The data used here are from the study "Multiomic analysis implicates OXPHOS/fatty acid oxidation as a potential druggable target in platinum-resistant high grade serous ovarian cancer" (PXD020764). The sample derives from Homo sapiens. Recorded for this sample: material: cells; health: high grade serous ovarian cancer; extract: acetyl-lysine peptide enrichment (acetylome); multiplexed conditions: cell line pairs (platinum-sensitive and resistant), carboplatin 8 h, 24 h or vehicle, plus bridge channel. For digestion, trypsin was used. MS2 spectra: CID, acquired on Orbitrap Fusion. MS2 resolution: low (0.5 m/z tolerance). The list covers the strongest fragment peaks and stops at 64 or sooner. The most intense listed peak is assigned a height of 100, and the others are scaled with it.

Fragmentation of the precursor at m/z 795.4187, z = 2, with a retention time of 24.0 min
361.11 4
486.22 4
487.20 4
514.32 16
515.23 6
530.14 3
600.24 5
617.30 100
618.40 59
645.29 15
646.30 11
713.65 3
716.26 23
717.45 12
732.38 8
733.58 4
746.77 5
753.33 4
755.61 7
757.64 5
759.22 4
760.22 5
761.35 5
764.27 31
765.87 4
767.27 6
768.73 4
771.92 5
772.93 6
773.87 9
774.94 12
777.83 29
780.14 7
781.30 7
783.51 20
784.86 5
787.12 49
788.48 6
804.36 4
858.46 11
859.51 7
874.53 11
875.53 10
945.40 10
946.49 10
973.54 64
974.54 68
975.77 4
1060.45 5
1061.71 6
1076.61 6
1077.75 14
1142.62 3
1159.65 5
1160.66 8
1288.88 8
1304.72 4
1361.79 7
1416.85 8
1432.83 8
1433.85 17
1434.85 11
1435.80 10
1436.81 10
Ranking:
- [TMT6plex]-GGK[Acetyl]MAAADSVQQR (confidence 99%)
Modified residues: a TMT 6/10/11-plex tag on the N-terminus and acetylation on K3 | Elemental formula: C62[13C]4H113N20[15N]O22S | Mass error: +2.1 ppm | Bond coverage: 7 of 12 | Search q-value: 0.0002 | Protein's organism: Homo sapiens
Peak labels: 486.22 (a3) | 514.32 (b3) | 515.23 (b3 isotope) | 600.24 (y5-NH3) | 617.30 (y5) | 645.29 (b4) | 716.26 (b5) | 717.45 (b5 isotope) | 732.38 (y6) | 858.46 (b7) | 859.51 (b7 isotope) | 874.53 (y8) | 945.40 (y9) | 973.54 (b8) | 1060.45 (b9) | 1076.61 (y10) | 1142.62 (b10-NH3) | 1159.65 (b10)